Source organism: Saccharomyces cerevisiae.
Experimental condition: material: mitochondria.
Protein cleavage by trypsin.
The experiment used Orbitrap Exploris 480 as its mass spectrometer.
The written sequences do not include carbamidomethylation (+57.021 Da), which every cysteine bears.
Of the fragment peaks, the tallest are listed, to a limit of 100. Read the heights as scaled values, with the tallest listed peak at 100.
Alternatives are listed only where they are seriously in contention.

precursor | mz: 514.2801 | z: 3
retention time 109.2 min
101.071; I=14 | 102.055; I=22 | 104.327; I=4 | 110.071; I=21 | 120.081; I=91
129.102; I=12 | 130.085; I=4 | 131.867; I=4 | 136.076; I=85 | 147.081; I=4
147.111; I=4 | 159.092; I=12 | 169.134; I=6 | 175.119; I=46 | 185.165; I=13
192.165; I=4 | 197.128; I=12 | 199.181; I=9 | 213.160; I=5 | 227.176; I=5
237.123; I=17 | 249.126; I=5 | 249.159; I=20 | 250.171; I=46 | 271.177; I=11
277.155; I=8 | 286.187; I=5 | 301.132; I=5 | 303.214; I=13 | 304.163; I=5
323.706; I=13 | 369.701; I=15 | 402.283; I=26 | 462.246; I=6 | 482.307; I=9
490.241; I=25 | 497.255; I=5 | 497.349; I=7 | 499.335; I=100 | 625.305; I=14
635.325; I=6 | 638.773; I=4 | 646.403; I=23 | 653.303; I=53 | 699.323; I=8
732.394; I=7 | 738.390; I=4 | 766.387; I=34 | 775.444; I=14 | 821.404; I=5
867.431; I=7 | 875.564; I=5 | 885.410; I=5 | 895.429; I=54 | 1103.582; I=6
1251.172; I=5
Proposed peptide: (pyro)-ELQHYIEFPVKR
Confidence: 0.75
Observed mass: 1539.818 Da
Peak annotations: 101.071 = Imm-Q, 102.055 = Imm-E, 110.071 = Imm-H, 120.081 = Imm-F, 136.076 = Imm-Y, 175.119 = y1+, 197.128 = a2+, 249.159 = YI-CO internal, 250.171 = y4++, 277.155 = YI internal, 286.187 = y2-NH3+, 301.132 = HY internal, 303.214 = y2+, 323.706 = y5++, 402.283 = y3+, 462.246 = a4+, 482.307 = y4-NH3+, 490.241 = b4+, 499.335 = y4+, 625.305 = a5+, 646.403 = y5+, 653.303 = b5+, 738.390 = a6+, 766.387 = b6+, 775.444 = y6+, 867.431 = a7+, 895.429 = b7+